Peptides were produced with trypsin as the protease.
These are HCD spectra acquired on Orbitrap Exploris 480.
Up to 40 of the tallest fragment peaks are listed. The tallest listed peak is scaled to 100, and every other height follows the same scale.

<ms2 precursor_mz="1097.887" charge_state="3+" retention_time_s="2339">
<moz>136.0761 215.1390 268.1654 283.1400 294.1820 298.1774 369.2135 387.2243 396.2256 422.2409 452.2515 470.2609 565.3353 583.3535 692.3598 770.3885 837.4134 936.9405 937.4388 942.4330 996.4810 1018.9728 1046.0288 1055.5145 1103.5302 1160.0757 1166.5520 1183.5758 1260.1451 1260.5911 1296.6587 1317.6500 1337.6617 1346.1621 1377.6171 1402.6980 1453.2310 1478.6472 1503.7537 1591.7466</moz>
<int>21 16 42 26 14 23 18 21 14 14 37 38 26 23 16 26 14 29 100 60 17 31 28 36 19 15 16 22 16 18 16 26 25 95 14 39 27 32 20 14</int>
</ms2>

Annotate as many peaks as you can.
[(294.1820, "y2"), (422.2409, "y3"), (770.3885, "y6"), (942.4330, "y8"), (1055.5145, "y9"), (1183.5758, "y10"), (1296.6587, "y11"), (996.4810, "y17++"), (1046.0288, "y18++"), (1103.5302, "y19++"), (1160.0757, "y20++"), (1260.1451, "y22++"), (1317.6500, "y23++"), (1346.1621, "y24++"), (1402.6980, "y25++"), (1453.2310, "y26++"), (1503.7537, "y27++"), (387.2243, "b4"), (1166.5520, "y10-NH3"), (1337.6617, "y24-NH3++"), (268.1654, "b3-H2O"), (369.2135, "b4-H2O"), (470.2609, "b5-H2O"), (583.3535, "b6-H2O"), (215.1390, "int(TL)"), (136.0761, "immonium Y")]

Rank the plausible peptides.
#1 ATLTTLGDSLIDVHSQNQTLQLGDNAYQFK (confidence 99%)

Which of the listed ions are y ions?
y2, y3, y6, y8, y9, y10, y11, y17, y18, y19, y20, y22, y23, y24, y25, y26 and y27.

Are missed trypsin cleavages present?
None were missed.

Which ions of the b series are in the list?
b4.

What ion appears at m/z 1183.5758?
For m/z 1183.5758, the assignment is y10: the last 10 residues (QLGDNAYQFK), charge 1+.